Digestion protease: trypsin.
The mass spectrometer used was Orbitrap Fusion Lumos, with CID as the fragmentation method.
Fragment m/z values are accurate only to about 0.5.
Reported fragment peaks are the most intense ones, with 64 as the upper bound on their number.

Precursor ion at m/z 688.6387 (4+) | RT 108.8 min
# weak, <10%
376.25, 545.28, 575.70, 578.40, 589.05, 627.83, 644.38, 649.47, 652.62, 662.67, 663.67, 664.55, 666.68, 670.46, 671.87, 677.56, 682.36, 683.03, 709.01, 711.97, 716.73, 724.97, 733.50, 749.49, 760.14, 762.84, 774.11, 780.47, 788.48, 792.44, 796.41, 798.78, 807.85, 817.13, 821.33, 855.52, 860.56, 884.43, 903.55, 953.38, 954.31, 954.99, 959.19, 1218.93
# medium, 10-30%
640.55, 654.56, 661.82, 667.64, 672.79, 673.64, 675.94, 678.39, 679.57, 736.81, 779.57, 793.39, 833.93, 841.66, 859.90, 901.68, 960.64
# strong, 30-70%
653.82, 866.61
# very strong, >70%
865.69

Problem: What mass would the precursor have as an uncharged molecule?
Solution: 2750.526 Da, the result of (m/z minus 1.00728) times 4.

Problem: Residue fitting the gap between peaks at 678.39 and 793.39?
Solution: Gap: 115.00 | Match: aspartate (D) | Residue mass: 115.03

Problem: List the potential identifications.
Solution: [TMT6plex]-GEFDDK[TMT6plex]EAFVTSAYK[TMT6plex]K[TMT6plex]
Certainty: 99%
Competing matches: nothing close

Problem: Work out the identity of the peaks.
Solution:
376.25,y1
545.28,b3-H2O
578.40,y6 2+
640.55,b7 2+
653.82,y11 3+
675.94,b8 2+
678.39,b4
733.50,y2
736.81,y9 2+
749.49,b9 2+
779.57,y14 3+
793.39,b5

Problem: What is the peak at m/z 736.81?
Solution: The ion y9 2+ accounts for m/z 736.81: the last 9 residues (AFVTSAYKK), charge 2+.

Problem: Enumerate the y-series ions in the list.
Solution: y1, y2, y6, y9, y11 and y14.

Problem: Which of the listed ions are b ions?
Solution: b4, b5, b7, b8 and b9.